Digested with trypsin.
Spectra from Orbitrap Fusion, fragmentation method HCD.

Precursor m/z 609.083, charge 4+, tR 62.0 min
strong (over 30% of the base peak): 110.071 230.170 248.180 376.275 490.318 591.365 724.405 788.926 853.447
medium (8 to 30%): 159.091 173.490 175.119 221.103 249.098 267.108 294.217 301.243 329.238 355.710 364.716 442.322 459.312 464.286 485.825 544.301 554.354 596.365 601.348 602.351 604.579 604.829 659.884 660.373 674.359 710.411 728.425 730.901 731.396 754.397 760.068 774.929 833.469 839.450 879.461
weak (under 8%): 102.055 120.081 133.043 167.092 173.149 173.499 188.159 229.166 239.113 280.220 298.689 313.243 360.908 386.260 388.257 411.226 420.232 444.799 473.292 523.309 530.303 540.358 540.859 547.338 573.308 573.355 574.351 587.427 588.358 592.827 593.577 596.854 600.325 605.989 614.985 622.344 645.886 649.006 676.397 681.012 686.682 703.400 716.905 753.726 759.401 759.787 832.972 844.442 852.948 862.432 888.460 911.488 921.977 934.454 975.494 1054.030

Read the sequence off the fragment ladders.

For precursor m/z 609.083 and charge 4+: neutral mass 2432.303 Da.

y series read C-terminus first; origin at water plus a proton (19.018):
y1 376.275: +357.257 = K(+229.16)
y2 490.318: +114.043 = N
y3 591.365: +101.047 = T
y4 728.425: +137.060 = H
Delta mass, final y ion to intact peptide (MH+): 1704.89 = an unread stretch

b-ion ladder, read starting at the N-terminus, from a single proton (1.007):
b1 329.238: +328.231 = V with the terminal +229.16
b2 442.322: +113.084 = L/I
b3 602.351: +160.029 = C(+57.02)
b4 731.396: +129.045 = E
b5 862.432: +131.036 = M

b 862.432 plus y 728.425 differs from the neutral mass plus two protons by 843.46 = an unread stretch

Result: [TMT6plex]-VLC[Carbamidomethyl]EM(843.46 Da)HTNK[TMT6plex], incomplete where a mass is shown. Read L as L or I.

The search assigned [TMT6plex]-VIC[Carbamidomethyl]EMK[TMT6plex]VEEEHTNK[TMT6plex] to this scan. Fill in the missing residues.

K[TMT6plex]VEEE accounts for the 843.46 gap (calc. 843.454).
Total: 2432.301 Da calculated, 2432.303 Da from the precursor.

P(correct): 0.99
Peak labels:
102.055 immonium E
110.071 immonium H
133.043 immonium C(cam)
221.103 internal HT-H2O
230.170 tag ion
239.113 internal HT
249.098 internal EH-H2O
267.108 internal EH
301.243 a1
329.238 b1
355.710 y4-H2O(2+)
364.716 y4(2+)
376.275 y1
420.232 y5-H2O(2+)
442.322 b2
473.292 y2-NH3
490.318 y2
573.355 y3-H2O
591.365 y3
601.348 b6-H2O(2+)
602.351 b3
604.579 precursor-H2O(4+)
604.829 precursor-NH3(4+)
614.985 b11(3+)
659.884 b7(2+)
686.682 b13(3+)
703.400 a4
710.411 y4-H2O
724.405 b8(2+)
728.425 y4
731.396 b4
788.926 b9(2+)
839.450 y5-H2O
853.447 b10(2+)
862.432 b5
921.977 b11(2+)